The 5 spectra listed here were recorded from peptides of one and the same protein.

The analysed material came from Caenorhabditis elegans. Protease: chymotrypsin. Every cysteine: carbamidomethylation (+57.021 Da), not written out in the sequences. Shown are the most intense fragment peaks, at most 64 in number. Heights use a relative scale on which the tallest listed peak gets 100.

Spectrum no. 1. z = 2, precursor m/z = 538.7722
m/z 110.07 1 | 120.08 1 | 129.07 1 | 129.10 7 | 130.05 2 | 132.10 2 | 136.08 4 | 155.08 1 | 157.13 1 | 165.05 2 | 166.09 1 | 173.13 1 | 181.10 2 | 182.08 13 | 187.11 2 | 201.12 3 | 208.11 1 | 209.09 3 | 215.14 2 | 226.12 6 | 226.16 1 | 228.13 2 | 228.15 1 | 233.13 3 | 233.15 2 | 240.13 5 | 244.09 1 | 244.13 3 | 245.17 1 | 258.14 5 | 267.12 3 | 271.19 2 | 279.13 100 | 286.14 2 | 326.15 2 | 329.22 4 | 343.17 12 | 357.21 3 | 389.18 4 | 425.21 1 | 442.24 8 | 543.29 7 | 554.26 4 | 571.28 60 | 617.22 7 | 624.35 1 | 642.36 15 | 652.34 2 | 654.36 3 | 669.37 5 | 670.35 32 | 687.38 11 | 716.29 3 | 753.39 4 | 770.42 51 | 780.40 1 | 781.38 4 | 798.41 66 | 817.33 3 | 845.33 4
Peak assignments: immonium Y at 136.08; y1+ at 182.08; internal-QP at 226.12; internal-VQ at 228.13; b2+ at 228.15; y2+ at 279.13; b5++ at 286.14; b3-NH3+ at 326.15; b3+ at 343.17; y3-H2O+ at 389.18; b4-NH3+ at 425.21; b4+ at 442.24; a5+ at 543.29; b5-NH3+ at 554.26; b5+ at 571.28; a6+ at 642.36; b6-H2O+ at 652.34; b6+ at 670.35; a7+ at 770.42; b7-H2O+ at 780.40; b7-NH3+ at 781.38; b7+ at 798.41
Top hit: RADVEVQPY
ID confidence: 99%

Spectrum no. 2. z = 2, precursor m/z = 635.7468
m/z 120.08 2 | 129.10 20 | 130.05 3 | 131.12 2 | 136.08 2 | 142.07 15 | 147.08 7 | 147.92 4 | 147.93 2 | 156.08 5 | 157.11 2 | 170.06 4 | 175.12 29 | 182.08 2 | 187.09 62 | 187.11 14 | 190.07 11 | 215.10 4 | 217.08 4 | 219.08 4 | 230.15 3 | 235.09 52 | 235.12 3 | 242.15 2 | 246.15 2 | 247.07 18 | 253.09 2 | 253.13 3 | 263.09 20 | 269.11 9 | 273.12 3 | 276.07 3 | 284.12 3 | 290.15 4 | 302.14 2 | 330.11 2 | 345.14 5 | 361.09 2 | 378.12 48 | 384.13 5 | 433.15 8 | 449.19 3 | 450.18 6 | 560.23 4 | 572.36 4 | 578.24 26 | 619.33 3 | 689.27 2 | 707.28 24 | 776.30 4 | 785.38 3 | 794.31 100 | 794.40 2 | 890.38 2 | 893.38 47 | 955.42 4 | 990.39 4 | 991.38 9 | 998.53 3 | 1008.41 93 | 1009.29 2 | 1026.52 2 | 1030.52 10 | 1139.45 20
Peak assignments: y1-H2O+ at 157.11; y1+ at 175.12; internal-VS at 187.11; internal-DV at 215.10; internal-SE at 217.08; internal-MD-CO at 219.08; a2+ at 235.09; internal-MD at 247.07; b2+ at 263.09; y2-NH3+ at 273.12; internal-CD at 276.07; internal-DVS-H2O at 284.12; y2+ at 290.15; internal-DVS at 302.14; y5-H2O++ at 345.14; b3+ at 378.12; y3-NH3+ at 433.15; y3+ at 450.18; y4-H2O+ at 560.23; y4+ at 578.24; y5-H2O+ at 689.27; y5+ at 707.28; y6-H2O+ at 776.30; y6+ at 794.31; y7+ at 893.38; y8-H2O+ at 990.39; y8-NH3+ at 991.38; y8+ at 1008.41; y9+ at 1139.45
Top hit: MMDVSEQCDR
ID confidence: 99%

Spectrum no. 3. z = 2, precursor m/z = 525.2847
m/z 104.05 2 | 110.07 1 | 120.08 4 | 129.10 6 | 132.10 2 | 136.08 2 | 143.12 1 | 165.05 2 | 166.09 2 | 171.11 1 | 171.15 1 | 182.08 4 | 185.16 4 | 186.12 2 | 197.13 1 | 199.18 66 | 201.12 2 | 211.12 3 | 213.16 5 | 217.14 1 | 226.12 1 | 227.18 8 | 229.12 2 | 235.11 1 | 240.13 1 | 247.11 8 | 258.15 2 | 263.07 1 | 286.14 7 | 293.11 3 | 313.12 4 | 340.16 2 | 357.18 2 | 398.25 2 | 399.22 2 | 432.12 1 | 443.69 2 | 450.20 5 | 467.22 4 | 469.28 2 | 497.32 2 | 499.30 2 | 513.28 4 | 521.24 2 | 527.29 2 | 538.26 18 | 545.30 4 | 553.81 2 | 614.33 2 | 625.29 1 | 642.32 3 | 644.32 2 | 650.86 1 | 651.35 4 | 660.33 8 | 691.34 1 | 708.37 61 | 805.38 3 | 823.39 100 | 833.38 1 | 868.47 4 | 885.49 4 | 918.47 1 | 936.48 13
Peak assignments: immonium Y at 136.08; internal-GI-CO at 143.12; internal-GI at 171.11; y1+ at 182.08; a2+ at 199.18; internal-ID-CO at 201.12; b2+ at 227.18; internal-ID at 229.12; internal-IDG at 286.14; y2-H2O+ at 293.11; internal-DGIA at 357.18; internal-GIAR at 398.25; b4+ at 399.22; y3-NH3+ at 450.20; y3+ at 467.22; y4-NH3+ at 521.24; y4+ at 538.26; y5+ at 651.35; y6-NH3+ at 691.34; y6+ at 708.37; y7-H2O+ at 805.38; y7+ at 823.39; y8-H2O+ at 918.47; y8+ at 936.48
Top hit: LIDGIAREY
ID confidence: 99%

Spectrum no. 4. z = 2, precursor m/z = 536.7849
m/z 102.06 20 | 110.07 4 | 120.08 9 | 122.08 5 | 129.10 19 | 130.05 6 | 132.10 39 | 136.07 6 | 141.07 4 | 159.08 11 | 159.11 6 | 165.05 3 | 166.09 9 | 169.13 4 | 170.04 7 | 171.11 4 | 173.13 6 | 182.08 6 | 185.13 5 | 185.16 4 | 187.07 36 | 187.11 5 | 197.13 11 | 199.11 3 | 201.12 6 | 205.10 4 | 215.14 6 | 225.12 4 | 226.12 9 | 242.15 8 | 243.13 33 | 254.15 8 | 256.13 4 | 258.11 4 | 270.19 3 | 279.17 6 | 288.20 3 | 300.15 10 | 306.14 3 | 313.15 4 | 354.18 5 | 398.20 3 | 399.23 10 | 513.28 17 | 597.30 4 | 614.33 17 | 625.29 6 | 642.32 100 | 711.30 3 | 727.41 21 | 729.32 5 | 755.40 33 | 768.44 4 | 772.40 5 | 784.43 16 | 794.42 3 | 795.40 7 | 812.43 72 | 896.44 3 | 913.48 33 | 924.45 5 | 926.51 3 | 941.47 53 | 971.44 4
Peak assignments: immonium E at 102.06; y1+ at 132.10; internal-GE-CO at 159.08; internal-LG at 171.11; internal-GE at 187.07; y2-H2O+ at 243.13; b2+ at 270.19; y3-H2O+ at 300.15; b5-NH3++ at 313.15; b7-NH3++ at 398.20; b3+ at 399.23; b4+ at 513.28; a5+ at 614.33; b5-NH3+ at 625.29; b5+ at 642.32; a6+ at 727.41; b6+ at 755.40; a7+ at 784.43; b7-H2O+ at 794.42; b7-NH3+ at 795.40; b7+ at 812.43; a8+ at 913.48; b8+ at 941.47
Top hit: RLENELGEL
ID confidence: 99%

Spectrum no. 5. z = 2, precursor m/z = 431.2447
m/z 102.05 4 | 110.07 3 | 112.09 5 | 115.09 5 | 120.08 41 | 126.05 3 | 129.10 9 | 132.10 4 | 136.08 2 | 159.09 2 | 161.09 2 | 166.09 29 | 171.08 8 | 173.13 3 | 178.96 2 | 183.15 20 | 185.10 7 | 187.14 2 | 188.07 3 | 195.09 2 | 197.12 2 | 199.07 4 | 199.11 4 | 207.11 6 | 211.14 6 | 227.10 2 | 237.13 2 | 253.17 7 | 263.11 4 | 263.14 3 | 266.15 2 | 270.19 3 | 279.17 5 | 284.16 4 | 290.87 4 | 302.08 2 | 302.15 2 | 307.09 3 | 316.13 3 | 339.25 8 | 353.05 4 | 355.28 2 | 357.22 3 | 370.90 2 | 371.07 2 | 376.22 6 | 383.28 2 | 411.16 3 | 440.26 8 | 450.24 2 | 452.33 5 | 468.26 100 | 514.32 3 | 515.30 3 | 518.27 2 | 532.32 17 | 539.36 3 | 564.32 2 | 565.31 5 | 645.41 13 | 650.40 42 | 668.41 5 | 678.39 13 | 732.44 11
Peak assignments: a1+ at 102.05; immonium R-NH3 at 112.09; immonium F at 120.08; y1+ at 166.09; internal-PL-CO at 183.15; b2-H2O+ at 199.07; internal-PL at 211.14; internal-IR at 270.19; y2+ at 279.17; internal-SIR at 357.22; y3+ at 376.22; b4-H2O+ at 468.26; y4-H2O+ at 514.32; y4-NH3+ at 515.30; y4+ at 532.32; b5-H2O+ at 565.31; y5+ at 645.41; b6-H2O+ at 678.39; y6+ at 732.44
Top hit: ESIRPLF
ID confidence: 99%

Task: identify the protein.
Nucleolar GTP-binding protein 1 (nog-1, O44411).

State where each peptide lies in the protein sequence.
LIDGIAREY (106-114), RADVEVQPY (191-199), MMDVSEQCDR (255-264), ESIRPLF (274-280), RLENELGEL (573-581).

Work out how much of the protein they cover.
A total of 44 of 681 residues (6%).